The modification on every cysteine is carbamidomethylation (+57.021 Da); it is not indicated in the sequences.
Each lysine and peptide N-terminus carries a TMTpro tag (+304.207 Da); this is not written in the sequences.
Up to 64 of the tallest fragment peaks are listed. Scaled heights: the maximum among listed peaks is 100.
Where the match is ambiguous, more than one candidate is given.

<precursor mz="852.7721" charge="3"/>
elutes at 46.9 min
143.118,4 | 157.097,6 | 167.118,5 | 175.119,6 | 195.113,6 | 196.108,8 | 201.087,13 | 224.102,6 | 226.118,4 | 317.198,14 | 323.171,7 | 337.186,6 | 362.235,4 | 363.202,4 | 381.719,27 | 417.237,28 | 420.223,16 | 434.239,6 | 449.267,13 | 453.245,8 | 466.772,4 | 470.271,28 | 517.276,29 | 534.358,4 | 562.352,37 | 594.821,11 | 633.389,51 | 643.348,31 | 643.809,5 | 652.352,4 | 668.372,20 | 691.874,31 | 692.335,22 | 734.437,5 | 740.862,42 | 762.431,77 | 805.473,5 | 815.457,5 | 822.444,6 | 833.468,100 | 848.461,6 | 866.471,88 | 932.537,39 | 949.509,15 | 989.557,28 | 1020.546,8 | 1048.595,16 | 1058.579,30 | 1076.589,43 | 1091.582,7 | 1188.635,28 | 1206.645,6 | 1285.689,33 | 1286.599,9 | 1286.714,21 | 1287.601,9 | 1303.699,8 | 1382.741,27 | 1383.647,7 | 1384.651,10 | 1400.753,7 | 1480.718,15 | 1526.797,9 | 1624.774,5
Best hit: GSLAEAVGSPPPAAT(+79.97)PTPTPPTR
Certainty: confident, 98%
Modifications: phosphorylation on T15; Formula: C103[13C]7H180N27[15N]2O38P; Calculated mass: 2555.2957 Da; Source protein: Epsin-1 (EPN1, Q9Y6I3); Protein positions: 446-468; Protein's organism: Homo sapiens; Order not shown by the fragments: P12-T15, P16-T17, P18-T19, P20-T22
Interpreted peaks:
VG internal 157.097
PP-28 internal 167.118
y1 175.119
PP internal 195.113
AE internal 201.087
PPAA internal 337.186
b1 362.235
PPPA internal 363.202
PPPAA internal 434.239
b2 449.267
y4-17 453.245
y4 470.271
a3 534.358
b3 562.352
y12-98^2 594.821
b4 633.389
y13-98^2 643.348
y12^2 643.809
y6 668.372
y14-98^2 691.874
y13^2 692.335
a5 734.437
y14^2 740.862
b5 762.431
a6 805.473
b6-18 815.457
b6 833.468
y8-18 848.461
y8 866.471
b7 932.537
y9-98 949.509
b8 989.557
y10-98 1020.546
a9 1048.595
b9-18 1058.579
b9 1076.589
y11-98 1091.582
y12-98 1188.635
y13-98 1285.689
y14-98 1382.741
y14 1480.718
y16-98 1526.797
y16 1624.774

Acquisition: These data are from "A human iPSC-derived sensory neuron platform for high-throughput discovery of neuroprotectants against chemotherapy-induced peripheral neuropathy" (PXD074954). Sample species: Homo sapiens. Sample details: run type: fraction series; extract: Fe-NTA phosphopeptide enrichment; fraction: 18. The protein sample was treated with trypsin for digestion. Spectra were acquired by HCD fragmentation; the instrument was Orbitrap Ascend.